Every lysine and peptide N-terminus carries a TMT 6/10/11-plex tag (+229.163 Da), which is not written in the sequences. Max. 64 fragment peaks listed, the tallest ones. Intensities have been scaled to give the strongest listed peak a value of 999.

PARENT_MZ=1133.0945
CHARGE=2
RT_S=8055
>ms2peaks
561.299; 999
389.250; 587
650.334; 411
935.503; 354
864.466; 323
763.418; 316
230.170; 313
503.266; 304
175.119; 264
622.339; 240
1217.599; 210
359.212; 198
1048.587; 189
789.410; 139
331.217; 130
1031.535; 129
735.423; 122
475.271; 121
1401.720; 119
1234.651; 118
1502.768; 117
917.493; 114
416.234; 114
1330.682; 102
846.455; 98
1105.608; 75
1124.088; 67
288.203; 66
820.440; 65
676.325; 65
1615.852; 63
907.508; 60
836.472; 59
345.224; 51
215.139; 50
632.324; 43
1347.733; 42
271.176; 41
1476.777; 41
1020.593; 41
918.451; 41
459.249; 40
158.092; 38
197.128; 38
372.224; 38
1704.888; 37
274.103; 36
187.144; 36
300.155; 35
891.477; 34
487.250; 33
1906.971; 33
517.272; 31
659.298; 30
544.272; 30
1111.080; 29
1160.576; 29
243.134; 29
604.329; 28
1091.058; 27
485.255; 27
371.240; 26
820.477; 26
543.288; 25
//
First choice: EGSFLTAIGELELDGDTLR
Probability: 99%
Formula: C96[13C]4H162N23[15N]O35
Calculated monoisotopic mass: 2264.1739 Da
Error: +0.2 ppm
Matched intensity: 96%
Bond coverage: 17 of 18
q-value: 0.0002
Source protein: Mitochondrial E3 ubiquitin protein ligase 1 (Mul1, Q9VZJ9)
Organism: Drosophila melanogaster
Precursor neutral mass: 2264.174 Da
Order taken from the database: G15-D16
Ions assigned:
- y1-NH3, 158.092
- y1, 175.119
- LT-CO internal, 187.144
- LT-H2O internal, 197.128
- LT internal, 215.139
- whole tag, 230.170
- EL internal, 243.134
- y2-NH3, 271.176
- GDT internal, 274.103
- y2, 288.203
- IGE internal, 300.155
- a1, 331.217
- b1, 359.212
- y3-H2O, 371.240
- y3-NH3, 372.224
- y3, 389.250
- b2, 416.234
- a3, 475.271
- b3-H2O, 485.255
- y4-NH3, 487.250
- b3, 503.266
- y5-H2O, 543.288
- y5-NH3, 544.272
- y5, 561.299
- a4, 622.339
- b4-H2O, 632.324
- b4, 650.334
- y6-NH3, 659.298
- y6, 676.325
- a5, 735.423
- b5, 763.418
- y7, 789.410
- a6, 836.472
- b6-H2O, 846.455
- b6, 864.466
- a7, 907.508
- b7-H2O, 917.493
- y8, 918.451
- b7, 935.503
- a8, 1020.593
- y9, 1031.535
- b8, 1048.587
- b9, 1105.608
- prec-H2O(2+), 1124.088
- y10, 1160.576
- y11, 1217.599
- b10, 1234.651
- y12, 1330.682
- b11, 1347.733
- y13, 1401.720
- b12, 1476.777
- y14, 1502.768
- y15, 1615.852
- b14, 1704.888
- y18, 1906.971

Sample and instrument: Sample source (organism): Drosophila melanogaster. Recorded for this sample: run type: fraction series; strain: w1118; material: thorax (skeletal muscle), male; mixed conditions: age 1 week and 8 weeks; fraction: 14. Proteins were cut into peptides with trypsin. Acquired on Orbitrap Fusion with HCD.